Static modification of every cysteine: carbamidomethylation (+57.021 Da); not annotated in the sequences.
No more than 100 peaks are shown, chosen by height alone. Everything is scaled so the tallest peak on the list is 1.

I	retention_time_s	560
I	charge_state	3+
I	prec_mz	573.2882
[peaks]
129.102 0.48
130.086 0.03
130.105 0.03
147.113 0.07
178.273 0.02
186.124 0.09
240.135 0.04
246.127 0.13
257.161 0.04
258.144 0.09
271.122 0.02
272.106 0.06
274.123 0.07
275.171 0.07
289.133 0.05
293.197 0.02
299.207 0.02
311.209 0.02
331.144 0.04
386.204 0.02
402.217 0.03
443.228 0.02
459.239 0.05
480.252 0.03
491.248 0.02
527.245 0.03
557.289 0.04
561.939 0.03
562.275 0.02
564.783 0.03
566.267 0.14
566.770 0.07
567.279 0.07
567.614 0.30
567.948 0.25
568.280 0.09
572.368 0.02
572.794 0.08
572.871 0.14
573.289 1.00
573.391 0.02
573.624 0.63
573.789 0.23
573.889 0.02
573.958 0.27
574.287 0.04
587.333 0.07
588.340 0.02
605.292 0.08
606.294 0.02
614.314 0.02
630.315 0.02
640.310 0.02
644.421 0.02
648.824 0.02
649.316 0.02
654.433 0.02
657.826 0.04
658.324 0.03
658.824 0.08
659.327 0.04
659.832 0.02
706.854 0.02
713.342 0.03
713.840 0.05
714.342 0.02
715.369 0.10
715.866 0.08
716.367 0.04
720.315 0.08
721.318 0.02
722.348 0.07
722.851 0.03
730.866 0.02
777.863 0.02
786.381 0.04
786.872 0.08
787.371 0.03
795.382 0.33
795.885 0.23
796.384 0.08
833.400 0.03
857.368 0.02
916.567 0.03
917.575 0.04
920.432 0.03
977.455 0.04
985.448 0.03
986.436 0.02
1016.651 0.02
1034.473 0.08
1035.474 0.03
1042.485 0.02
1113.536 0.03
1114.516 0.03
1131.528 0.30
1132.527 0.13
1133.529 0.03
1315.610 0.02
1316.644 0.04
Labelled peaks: 573.289 p+++; 573.624 p+++ M+1; 129.102 y1-H2O+; 795.382 y15++; 1131.528 y11+; 567.614 p-NH3+++; 573.958 p+++ M+2; 567.948 p-NH3+++ M+1; 795.885 y15++ M+1; 566.267 y11++; 1132.527 y11+ M+1; 246.127 y4++; 715.369 y14++; 186.124 int(GK); 568.280 p-NH3+++ M+2; 258.144 y2-NH3+; 658.824 y13++; 720.315 y6+; 715.866 y14++ M+1; 605.292 y5+; 796.384 y15++ M+2; 786.872 y15-NH3++; 1034.473 y10+; 147.113 y1+; 566.770 y11++ M+1; 587.333 b5+; 274.123 int(CI); 722.348 b14++; 275.171 y2+; 272.106 b2-NH3+; 459.239 b4+; 713.840 b14-NH3++; 289.133 b2+; 331.144 int(CIG); 257.161 y2-H2O+; 574.287 p+++ M+3; 557.289 b11++; 659.327 y13++ M+1; 786.381 b15++; 716.367 y14++ M+2; 657.826 b13++; 977.455 y9+; 1316.644 y13+; 787.371 y15-NH3++ M+1; 722.851 b14++ M+1; 402.217 b3+; 833.400 y7+; 130.105 y1-H2O+ M+1; 1133.529 y11+ M+2; 130.086 y1-NH3+; 920.432 y8+; 658.324 b13++ M+1; 713.342 b14-H2O++; 527.245 int(PGGSLD); 1035.474 y10+ M+1; 714.342 b14-NH3++ M+1; 649.316 b13-NH3++; 614.314 b12++; 630.315 y12++; 386.204 y3-H2O+; 706.854 y14-NH3++; 491.248 y4+; 299.207 int(IGK); 659.832 y13++ M+2; 588.340 b5+ M+1; 648.824 b13-H2O++; 777.863 b15-NH3++; 271.122 b2-H2O+; 721.318 y6+ M+1; 606.294 y5+ M+1
Proposed peptide: KCIGKPGGSLDNSEQK
Match confidence: 0.99
Mods: only the fixed ones
Theoretical neutral mass: 1716.8465 Da
Error: -2.2 ppm
Share of listed intensity explained: 86%
Cleavages seen: 15 of 15
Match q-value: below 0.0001
Protein: Mitochondrial import inner membrane translocase subunit Tim13 (Timm13, P62075)
Position in protein: 49-64
Organism: Mus musculus
Precursor neutral mass: 1716.843 Da
Order taken from the database: none

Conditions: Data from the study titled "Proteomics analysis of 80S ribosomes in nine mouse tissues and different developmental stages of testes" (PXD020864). This sample is of Mus musculus origin. 80S monosomes isolated; proteins extracted in urea buffer, trypsin digested, desalted on tC18 Sep-Pak; nanoLC (Easy-nLC 1200, PepMap C18 trap and 25 cm analytical column) coupled to Orbitrap Fusion Lumos. The sample: material: kidney; time: adult; extract: 80S ribosome (monosome) proteins. The sample was digested using trypsin. Run on Orbitrap Fusion Lumos, fragmented with HCD.